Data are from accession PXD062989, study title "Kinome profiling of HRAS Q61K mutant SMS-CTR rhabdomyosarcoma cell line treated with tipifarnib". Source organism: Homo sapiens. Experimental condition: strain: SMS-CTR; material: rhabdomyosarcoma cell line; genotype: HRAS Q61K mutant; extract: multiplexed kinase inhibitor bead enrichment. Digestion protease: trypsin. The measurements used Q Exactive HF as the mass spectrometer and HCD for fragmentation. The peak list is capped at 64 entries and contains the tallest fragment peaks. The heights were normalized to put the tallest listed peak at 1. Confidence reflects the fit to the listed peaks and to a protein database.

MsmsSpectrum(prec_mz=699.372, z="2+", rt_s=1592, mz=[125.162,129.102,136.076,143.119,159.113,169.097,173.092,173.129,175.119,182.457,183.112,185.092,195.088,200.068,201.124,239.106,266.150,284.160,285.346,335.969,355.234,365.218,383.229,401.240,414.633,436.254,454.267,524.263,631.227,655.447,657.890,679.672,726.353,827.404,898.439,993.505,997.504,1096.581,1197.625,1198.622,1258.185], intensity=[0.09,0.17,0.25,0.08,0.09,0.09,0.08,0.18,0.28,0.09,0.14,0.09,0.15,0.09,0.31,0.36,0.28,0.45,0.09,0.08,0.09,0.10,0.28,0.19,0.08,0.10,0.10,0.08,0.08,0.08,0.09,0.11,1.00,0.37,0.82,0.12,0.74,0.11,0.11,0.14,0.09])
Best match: VTTVVATPGQGPDR (99%)
Modified residues: none | Formula: C59H100N18O21 | Explained intensity: 63% | Cleavages seen: 7 of 13 | From protein: Glycogen synthase kinase-3 beta (GSK3B, P49841) | Protein's organism: Homo sapiens | Order taken from the database: V1-T2, P8-D13
Interpreted peaks: 173.09 = internal AT, 173.13 = a2, 175.12 = y1, 183.11 = b2-H2O, 201.12 = b2, 284.16 = b3-H2O, 383.23 = b4-H2O, 401.24 = b4, 726.35 = y7, 827.40 = y8, 898.44 = y9, 997.50 = y10, 1096.58 = y11, 1197.63 = y12, 1198.62 = y12 iso1